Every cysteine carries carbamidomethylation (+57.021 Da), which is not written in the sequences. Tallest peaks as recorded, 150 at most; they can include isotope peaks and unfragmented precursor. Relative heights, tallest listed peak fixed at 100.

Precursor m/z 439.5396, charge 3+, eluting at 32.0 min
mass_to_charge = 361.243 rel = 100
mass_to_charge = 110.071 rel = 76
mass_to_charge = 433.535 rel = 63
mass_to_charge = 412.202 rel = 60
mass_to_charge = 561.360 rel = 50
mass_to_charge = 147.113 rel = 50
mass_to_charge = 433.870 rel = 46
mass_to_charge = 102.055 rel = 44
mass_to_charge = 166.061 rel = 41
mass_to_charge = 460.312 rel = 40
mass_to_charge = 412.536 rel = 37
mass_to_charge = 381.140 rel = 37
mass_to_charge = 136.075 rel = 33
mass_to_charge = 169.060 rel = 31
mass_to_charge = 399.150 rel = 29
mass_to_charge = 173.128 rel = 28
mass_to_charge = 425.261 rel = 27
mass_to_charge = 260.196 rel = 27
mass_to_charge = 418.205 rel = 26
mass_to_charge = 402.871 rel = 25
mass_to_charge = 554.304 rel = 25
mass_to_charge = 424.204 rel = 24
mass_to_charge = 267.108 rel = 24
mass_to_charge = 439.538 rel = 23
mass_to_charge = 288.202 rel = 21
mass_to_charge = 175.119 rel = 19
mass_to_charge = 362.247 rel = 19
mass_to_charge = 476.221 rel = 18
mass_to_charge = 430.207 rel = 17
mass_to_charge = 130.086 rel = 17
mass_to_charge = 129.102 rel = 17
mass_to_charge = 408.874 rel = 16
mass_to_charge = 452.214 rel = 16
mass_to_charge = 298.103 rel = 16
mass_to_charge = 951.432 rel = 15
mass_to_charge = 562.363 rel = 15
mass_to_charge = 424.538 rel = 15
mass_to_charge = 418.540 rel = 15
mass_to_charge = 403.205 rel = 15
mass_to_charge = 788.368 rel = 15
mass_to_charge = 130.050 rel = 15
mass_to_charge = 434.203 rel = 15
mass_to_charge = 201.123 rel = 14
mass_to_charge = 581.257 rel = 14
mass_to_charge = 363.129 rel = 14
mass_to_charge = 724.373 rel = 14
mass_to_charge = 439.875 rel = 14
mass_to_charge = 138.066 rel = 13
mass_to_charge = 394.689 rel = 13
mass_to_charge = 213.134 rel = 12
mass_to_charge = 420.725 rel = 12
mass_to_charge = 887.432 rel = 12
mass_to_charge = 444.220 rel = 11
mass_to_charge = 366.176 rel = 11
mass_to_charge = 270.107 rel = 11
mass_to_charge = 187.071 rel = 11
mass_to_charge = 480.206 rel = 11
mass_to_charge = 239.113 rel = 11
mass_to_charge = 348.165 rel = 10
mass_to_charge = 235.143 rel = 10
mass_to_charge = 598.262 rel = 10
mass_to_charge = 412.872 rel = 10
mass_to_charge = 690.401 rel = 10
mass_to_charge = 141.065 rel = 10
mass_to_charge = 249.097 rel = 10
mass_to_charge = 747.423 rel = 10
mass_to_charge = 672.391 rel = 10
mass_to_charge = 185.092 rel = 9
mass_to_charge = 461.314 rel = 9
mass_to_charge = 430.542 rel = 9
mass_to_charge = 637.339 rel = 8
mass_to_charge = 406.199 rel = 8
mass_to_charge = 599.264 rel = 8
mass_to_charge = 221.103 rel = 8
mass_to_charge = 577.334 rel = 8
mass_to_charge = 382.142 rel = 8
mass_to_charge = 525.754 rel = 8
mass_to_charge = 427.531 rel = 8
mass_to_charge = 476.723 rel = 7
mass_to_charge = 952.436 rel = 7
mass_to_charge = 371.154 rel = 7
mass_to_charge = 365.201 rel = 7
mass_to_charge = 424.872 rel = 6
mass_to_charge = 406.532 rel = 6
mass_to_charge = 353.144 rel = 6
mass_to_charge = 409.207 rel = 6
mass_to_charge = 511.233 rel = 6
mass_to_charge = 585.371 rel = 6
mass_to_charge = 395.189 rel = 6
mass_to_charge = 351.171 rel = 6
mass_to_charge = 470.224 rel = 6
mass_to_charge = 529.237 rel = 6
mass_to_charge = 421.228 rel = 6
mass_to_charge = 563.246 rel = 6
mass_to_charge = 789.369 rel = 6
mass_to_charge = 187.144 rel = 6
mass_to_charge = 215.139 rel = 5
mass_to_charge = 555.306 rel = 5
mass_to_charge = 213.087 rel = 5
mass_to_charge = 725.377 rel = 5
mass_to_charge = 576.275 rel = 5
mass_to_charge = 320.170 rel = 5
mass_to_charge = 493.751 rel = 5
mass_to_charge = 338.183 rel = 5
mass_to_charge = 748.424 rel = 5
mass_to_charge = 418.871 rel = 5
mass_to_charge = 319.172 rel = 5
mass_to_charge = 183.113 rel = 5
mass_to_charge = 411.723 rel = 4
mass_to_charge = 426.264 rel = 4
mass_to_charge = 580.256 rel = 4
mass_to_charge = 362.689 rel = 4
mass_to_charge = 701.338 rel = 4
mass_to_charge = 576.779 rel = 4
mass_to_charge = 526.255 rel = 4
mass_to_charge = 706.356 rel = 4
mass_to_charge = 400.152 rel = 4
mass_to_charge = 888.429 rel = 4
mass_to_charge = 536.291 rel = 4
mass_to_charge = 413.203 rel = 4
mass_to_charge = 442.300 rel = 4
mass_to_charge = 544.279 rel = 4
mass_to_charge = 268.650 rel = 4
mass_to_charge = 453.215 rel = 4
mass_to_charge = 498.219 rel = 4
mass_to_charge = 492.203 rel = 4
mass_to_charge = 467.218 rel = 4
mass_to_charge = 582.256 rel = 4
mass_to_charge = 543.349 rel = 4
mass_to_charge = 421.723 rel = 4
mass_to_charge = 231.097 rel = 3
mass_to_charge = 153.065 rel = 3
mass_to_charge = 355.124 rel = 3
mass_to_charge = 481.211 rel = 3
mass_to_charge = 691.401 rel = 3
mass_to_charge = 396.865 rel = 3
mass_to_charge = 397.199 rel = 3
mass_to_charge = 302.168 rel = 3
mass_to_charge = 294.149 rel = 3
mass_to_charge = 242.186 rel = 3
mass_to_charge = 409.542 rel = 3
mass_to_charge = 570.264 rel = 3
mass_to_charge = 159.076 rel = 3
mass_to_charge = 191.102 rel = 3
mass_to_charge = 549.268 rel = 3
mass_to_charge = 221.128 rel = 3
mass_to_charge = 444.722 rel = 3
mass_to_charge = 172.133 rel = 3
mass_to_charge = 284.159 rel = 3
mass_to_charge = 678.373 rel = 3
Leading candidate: [+27.9949]-HTVYSM[+15.9949]EHIR, 0.80; or HT[+27.9949]VYSM[+15.9949]EHIR, 0.05
From protein: Alpha-actinin-3 (Actn3, O88990) | Location: 718-727
Fragment annotation, taking the likeliest candidate:
m/z 102.055: E immonium
m/z 110.071: H immonium
m/z 136.075: Y immonium
m/z 138.066: a(1)
m/z 166.061: b(1)
m/z 175.119: y(1)
m/z 213.134: y(3)++
m/z 239.113: a(2)
m/z 249.097: b(2)-H2O
m/z 267.108: b(2)
m/z 268.650: y(4)-H2O++
m/z 288.202: y(2)
m/z 319.172: y(5)-CH4SO++
m/z 338.183: a(3)
m/z 348.165: b(3)-H2O
m/z 351.171: y(5)++
m/z 362.689: y(6)-CH4SO++
m/z 366.176: b(3)
m/z 394.689: y(6)++
m/z 395.189: y(6)++ iso1
m/z 418.205: prec-CH4SO+++
m/z 418.540: prec-CH4SO+++ iso1
m/z 418.871: prec-CH4SO+++ iso2
m/z 425.261: y(3)
m/z 426.264: y(3) iso1
m/z 433.535: prec-H2O+++
m/z 433.870: prec-H2O+++ iso1
m/z 434.203: prec-H2O+++ iso2
m/z 439.538: prec+++
m/z 439.875: prec+++ iso1
m/z 444.220: y(7)-CH4SO++
m/z 444.722: y(7)-CH4SO++ iso1
m/z 467.218: y(7)-H2O++
m/z 476.221: y(7)++
m/z 476.723: y(7)++ iso1
m/z 493.751: y(8)-CH4SO++
m/z 511.233: b(4)-H2O
m/z 525.754: y(8)++
m/z 526.255: y(8)++ iso1
m/z 529.237: b(4)
m/z 536.291: y(4)-H2O
m/z 544.279: y(9)-CH4SO++
m/z 554.304: y(4)
m/z 555.306: y(4) iso1
m/z 576.275: y(9)++
m/z 576.779: y(9)++ iso1
m/z 598.262: b(5)-H2O
m/z 599.264: b(5)-H2O iso1
m/z 637.339: y(5)-CH4SO
m/z 701.338: y(5)
m/z 724.373: y(6)-CH4SO
m/z 725.377: y(6)-CH4SO iso1
m/z 788.368: y(6)
m/z 789.369: y(6) iso1
m/z 887.432: y(7)-CH4SO
m/z 888.429: y(7)-CH4SO iso1
m/z 951.432: y(7)
m/z 952.436: y(7) iso1

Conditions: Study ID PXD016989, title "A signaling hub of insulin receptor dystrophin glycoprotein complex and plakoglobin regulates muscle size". The sample was obtained from Mus musculus. Experimental condition: extract: anion exchange (Resource Q) protein complex fraction, SDS-PAGE lane in-gel digest. Enzymatic digestion was performed using trypsin. Mass spectrometer: Q Exactive. Fragmentation method: HCD.